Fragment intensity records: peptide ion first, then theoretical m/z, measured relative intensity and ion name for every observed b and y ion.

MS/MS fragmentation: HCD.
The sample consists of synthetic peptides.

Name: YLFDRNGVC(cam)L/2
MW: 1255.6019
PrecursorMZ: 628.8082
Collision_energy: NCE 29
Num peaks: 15
132.1019 5 y1
277.1547 25 b2
292.1326 50 y2
483.2456 1 b8^2
490.7346 2 y8^2
563.2609 2 b9^2
695.3511 2 b5
718.3665 6 y6
809.3940 3 b6
833.3934 18 y7
866.4155 9 b7
965.4839 63 b8
980.4619 100 y8
1093.5459 11 y9
1125.5146 6 b9

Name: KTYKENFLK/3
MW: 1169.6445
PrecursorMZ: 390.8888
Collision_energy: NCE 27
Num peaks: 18
147.1128 32 y1
230.1499 2 b2
260.1969 13 y2
261.1577 2 y4^2
325.6790 2 y5^2
389.7265 17 y6^2
393.2133 7 b3
407.2653 9 y3
456.2347 4 b7^2
471.2582 30 y7^2
512.7767 14 b8^2
521.3082 19 y4
521.7820 100 y8^2
650.3508 30 y5
764.3937 1 b6
778.4457 40 y6
911.4622 3 b7
941.5091 4 y7

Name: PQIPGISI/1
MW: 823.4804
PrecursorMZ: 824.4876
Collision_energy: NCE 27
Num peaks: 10
219.1339 1 y2
226.1186 22 b2
332.2180 1 y3
339.2027 23 b3
436.2554 1 b4
486.2922 100 y5
493.2769 6 b5
599.3763 13 y6
606.3610 15 b6
693.3930 5 b7

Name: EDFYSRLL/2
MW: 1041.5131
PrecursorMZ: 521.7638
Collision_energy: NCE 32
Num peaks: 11
132.1019 10 y1
245.0768 23 b2
245.1860 4 y2
326.1949 3 y5^2
392.1452 3 b3
399.7291 3 y6^2
401.2871 11 y3
488.3191 100 y4
651.3824 88 y5
798.4509 46 y6
913.4778 12 y7

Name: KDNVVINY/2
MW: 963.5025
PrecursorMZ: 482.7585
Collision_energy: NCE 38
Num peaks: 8
182.0812 75 y1
244.1292 38 b2
296.1241 26 y2
358.1721 25 b3
457.2405 100 b4
556.3090 88 b5
669.3930 15 b6
783.4359 3 b7

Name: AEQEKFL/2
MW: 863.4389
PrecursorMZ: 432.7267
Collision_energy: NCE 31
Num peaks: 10
132.1019 45 y1
201.0870 100 b2
279.1703 37 y2
329.1456 14 b3
407.2653 62 y3
458.1881 15 b4
536.3079 32 y4
664.3665 24 y5
733.3515 15 b6
793.4091 9 y6

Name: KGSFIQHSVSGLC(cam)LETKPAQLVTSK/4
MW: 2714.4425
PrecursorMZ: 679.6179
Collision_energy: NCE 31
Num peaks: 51
147.1128 18 y1
186.1237 8 b2
234.1448 28 y2
273.1557 3 b3
335.1925 37 y3
399.7165 27 b7^2
420.2242 8 b4
422.2504 17 y8^2
443.2325 42 b8^2
486.2979 4 y9^2
492.7667 8 b9^2
533.3082 8 b5
536.2827 7 b10^2
536.8217 6 y10^2
547.3450 7 y5
564.7935 13 b11^2
582.2944 1 b16^3
601.3430 3 y11^2
621.3355 24 b12^2
657.8850 6 y12^2
661.3668 27 b6
685.7016 8 y19^3
701.3508 28 b13^2
723.7089 4 b20^3
737.9003 10 y13^2
746.4407 7 y7
757.8928 8 b14^2
794.4424 4 y14^2
798.4257 10 b7
822.4141 17 b15^2
843.4935 100 y8
844.1160 3 y23^3
857.1196 4 b24^3
863.1231 13 y24^3
866.4691 30 y16^2
872.9380 6 b16^2
885.4577 3 b8
916.0033 13 y17^2
959.5193 17 y18^2
971.5884 6 y9
984.5261 6 b9
985.5118 3 b18^2
1028.0488 4 y19^2
1071.5582 3 b10
1072.6361 13 y10
1128.5796 3 b11
1201.6787 8 y11
1241.6637 6 b12
1314.7627 3 y12
1401.6943 1 b13
1474.7933 3 y13

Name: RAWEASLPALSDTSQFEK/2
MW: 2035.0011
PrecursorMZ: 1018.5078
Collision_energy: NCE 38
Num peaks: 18
147.1128 28 y1
276.1554 18 y2
423.2238 31 y3
543.2674 29 b4
614.3045 16 b5
638.3144 13 y5
701.3365 40 b6
739.3621 8 y6
814.4206 100 b7
854.3890 6 y7
941.4211 8 y8
982.5105 73 b9
1095.5946 31 b10
1182.6266 14 b11
1297.6536 75 b12
1398.7012 6 b13
1485.7333 7 b14
1613.7919 11 b15

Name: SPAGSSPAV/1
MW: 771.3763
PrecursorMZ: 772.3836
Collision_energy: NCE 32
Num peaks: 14
185.0921 26 b2
189.1234 9 y2
256.1292 32 b3
286.1761 100 y3
313.1506 47 b4
373.2082 37 y4
400.1827 36 b5
460.2402 2 y5
487.2147 36 b6
517.2617 5 y6
584.2675 2 b7
588.2988 3 y7
655.3046 10 b8
685.3515 11 y8

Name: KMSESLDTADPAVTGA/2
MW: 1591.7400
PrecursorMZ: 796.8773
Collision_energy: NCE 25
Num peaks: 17
147.0764 10 y2
248.1241 100 y3
347.1925 17 y4
515.2824 40 y6
539.7397 10 b10^2
588.2661 48 b11^2
630.3093 8 y7
673.3188 38 b13^2
676.3334 15 b6
723.8427 56 b14^2
752.3534 8 b15^2
791.3604 15 b7
892.4081 5 b8
963.4452 24 b9
1078.4722 92 b10
1246.5797 54 y13
1345.6304 58 b13

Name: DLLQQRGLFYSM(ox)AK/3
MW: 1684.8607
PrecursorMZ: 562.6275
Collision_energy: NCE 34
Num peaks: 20
147.1128 29 y1
218.1499 28 y2
229.1183 100 b2
308.1440 3 y5^2
342.2024 10 b3
365.1853 9 y3
381.6782 3 y6^2
406.2247 2 b7^2
452.2173 25 y4
544.7815 7 y9^2
608.8108 31 y10^2
615.2807 19 y5
672.8401 60 y11^2
729.3821 63 y12^2
754.4206 1 b6
762.3491 12 y6
811.4421 7 b7
924.5261 4 b8
932.4546 2 y8
1071.5946 1 b9

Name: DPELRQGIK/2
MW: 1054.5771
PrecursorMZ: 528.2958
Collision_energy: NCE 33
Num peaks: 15
147.1128 19 y1
213.0870 3 b2
260.1969 2 y2
317.2183 1 y3
342.1296 3 b3
357.7347 3 y6^2
398.7010 2 b7^2
422.2560 2 y7^2
470.7823 100 y8^2
601.3780 3 y5
611.3148 1 b5
714.4621 5 y6
796.3948 4 b7
843.5047 4 y7
909.4789 5 b8

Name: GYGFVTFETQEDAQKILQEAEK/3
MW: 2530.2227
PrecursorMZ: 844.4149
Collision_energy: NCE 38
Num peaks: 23
147.1128 29 y1
221.0921 70 b2
276.1554 20 y2
278.1135 100 b3
347.1925 30 y3
425.1819 12 b4
476.2351 22 y4
604.2937 25 y5
701.3646 7 y12^2
717.3777 65 y6
815.9178 8 y14^2
830.4618 33 y7
880.4391 10 y15^2
953.9733 6 y16^2
958.5568 27 y8
1004.4971 19 y17^2
1028.5048 6 b18^2
1086.6154 12 y9
1157.6525 15 y10
1272.6794 14 y11
1401.7220 13 y12
1529.7805 3 y13
1630.8282 9 y14

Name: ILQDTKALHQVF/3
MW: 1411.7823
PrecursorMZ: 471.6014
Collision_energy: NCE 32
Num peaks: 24
166.0863 100 y1
227.1754 39 b2
265.1547 24 y2
322.1818 11 y5^2
355.2340 4 b3
393.2133 10 y3
421.7478 4 y7^2
470.2609 7 b4
472.2716 13 y8^2
510.7955 8 b9^2
529.7851 7 y9^2
530.2722 25 y4
574.8248 6 b10^2
593.8144 18 y10^2
643.3562 6 y5
650.3564 31 y11^2
699.4036 2 b6
714.3933 15 y6
770.4407 9 b7
842.4883 11 y7
883.5247 4 b8
943.5359 11 y8
1020.5837 6 b9
1058.5629 20 y9